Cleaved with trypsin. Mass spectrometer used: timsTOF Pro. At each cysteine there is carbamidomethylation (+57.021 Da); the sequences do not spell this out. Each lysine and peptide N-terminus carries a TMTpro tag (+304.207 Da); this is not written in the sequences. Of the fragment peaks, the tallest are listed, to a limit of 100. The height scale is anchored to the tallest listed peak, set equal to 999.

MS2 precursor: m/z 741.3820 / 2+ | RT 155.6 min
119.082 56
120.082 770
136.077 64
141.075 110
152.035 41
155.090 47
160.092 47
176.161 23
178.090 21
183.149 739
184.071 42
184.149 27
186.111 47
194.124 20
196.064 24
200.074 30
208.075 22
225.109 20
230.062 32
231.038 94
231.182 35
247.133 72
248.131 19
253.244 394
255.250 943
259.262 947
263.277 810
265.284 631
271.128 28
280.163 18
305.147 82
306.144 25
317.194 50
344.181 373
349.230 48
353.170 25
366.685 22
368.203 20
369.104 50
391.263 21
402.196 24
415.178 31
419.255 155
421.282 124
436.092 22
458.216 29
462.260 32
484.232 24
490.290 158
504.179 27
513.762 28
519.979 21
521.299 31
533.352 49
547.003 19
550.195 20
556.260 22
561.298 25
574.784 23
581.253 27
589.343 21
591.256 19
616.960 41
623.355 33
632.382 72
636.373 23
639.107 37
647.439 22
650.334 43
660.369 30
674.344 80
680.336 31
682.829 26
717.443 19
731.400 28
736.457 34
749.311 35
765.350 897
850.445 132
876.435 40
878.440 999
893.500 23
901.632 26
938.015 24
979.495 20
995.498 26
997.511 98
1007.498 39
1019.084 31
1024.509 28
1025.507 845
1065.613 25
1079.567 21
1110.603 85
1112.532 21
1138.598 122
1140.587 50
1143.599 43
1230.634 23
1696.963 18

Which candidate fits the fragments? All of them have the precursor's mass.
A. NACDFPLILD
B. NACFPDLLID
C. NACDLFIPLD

NACDLFIPLD, candidate C. Matched b and y ions: 5 for A, 4 for B and 9 for C.

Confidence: 99%
Peak labels: imm(F) = 120.08; y(2)+ = 247.13; y(3)+ = 344.18; a(1)+ = 391.26; b(1)+ = 419.26; b(2)+ = 490.29; b(3)+ = 650.33; b(4)+ = 765.35; a(5)+ = 850.45; b(5)+ = 878.44; a(6)+ = 997.51; b(6)-H2O+ = 1007.50; b(6)+ = 1025.51; a(7)+ = 1110.60; b(7)+ = 1138.60